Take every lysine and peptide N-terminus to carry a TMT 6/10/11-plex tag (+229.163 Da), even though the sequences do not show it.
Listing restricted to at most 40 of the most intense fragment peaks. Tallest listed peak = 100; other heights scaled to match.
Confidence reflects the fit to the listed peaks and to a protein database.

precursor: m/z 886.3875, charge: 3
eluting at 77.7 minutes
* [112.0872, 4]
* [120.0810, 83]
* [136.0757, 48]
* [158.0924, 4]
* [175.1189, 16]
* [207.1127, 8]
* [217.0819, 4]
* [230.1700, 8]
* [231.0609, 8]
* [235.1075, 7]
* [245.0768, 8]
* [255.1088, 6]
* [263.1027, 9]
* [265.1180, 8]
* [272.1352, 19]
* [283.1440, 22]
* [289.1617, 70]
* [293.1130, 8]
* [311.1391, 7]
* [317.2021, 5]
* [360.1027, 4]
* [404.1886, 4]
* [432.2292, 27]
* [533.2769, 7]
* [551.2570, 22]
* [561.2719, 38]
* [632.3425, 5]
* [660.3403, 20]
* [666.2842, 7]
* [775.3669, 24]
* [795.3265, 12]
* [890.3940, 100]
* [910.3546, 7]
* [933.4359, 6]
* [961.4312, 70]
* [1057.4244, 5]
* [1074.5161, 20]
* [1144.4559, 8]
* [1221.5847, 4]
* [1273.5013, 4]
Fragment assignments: y1 +R = 175.1189; y2 +N = 289.1617; y3 +D = 404.1886; y4 +F = 551.2570; y5 +D = 666.2842; y6 +E = 795.3265; y7 +D = 910.3546; y8 +F = 1057.4244; y9 +S = 1144.4559; y10 +E = 1273.5013; b1 +S = 317.2021; b2 +D = 432.2292; b3 +E = 561.2719; b4 +V = 660.3403; b5 +D = 775.3669; b6 +D = 890.3940; b7 +A = 961.4312; b8 +I = 1074.5161; b9 +F = 1221.5847; y1-NH3 = 158.0924; y2-NH3 = 272.1352; a3 = 533.2769; a4 = 632.3425; a7 = 933.4359; int SF-CO = 207.1127; int ES = 217.0819; int DD = 231.0609; int SF = 235.1075; int DE = 245.0768; int FD = 263.1027; int YE-CO = 265.1180; int FY-CO = 283.1440; int YE = 293.1130; int FY = 311.1391; int DED = 360.1027; imm. R-NH3 = 112.0872; imm. F = 120.0810; imm. Y = 136.0757; intact tag = 230.1700
Peptide matches:
  SDEVDDAIFYESFDEDFDNR: very strong, 99%
Mods: only the fixed ones; Monoisotopic mass: 2656.1292 Da; Precursor error: +4.3 ppm; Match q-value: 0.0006; Measured neutral mass: 2656.141 Da; Residues the ladder does not order: none

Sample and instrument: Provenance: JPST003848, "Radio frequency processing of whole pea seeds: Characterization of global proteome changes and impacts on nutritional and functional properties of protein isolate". The sample was prepared from Lathyrus oleraceus subsp. oleraceus. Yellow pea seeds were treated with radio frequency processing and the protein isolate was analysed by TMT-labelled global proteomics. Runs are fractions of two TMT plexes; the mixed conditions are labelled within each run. Proteins were proteolysed with trypsin. MS2 spectra: HCD, acquired on Q Exactive.